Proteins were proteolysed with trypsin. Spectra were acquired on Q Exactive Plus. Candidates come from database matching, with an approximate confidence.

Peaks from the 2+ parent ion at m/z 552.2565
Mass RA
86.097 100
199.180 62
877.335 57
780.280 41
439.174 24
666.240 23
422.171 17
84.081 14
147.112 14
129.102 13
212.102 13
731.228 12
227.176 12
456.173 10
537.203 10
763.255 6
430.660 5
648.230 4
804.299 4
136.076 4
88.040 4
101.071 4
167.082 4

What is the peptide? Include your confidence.
LLPNEDC(cam)DK, 99%

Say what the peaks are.
m/z 86.097: Imm-L/I
m/z 199.180: a2
m/z 877.335: y7
m/z 780.280: y6
m/z 439.174: y7++
m/z 666.240: y5
m/z 422.171: y3
m/z 84.081: Imm-K-NH3
m/z 147.112: y1
m/z 129.102: y1-H2O
m/z 212.102: internal PN
m/z 731.228: internal PNEDC(cam)D
m/z 227.176: b2
m/z 456.173: internal PNED
m/z 537.203: y4
m/z 763.255: y6-NH3
m/z 430.660: y7-NH3++
m/z 648.230: y5-H2O
m/z 88.040: Imm-D

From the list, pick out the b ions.
b2.

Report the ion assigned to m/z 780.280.
The annotation at m/z 780.280 is y6, which stands for the last 6 residues (NEDCDK), charge 1+.

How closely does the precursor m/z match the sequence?
The theoretical m/z is 552.2555, which gives an error of +1.8 ppm.

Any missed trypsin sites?
No, none.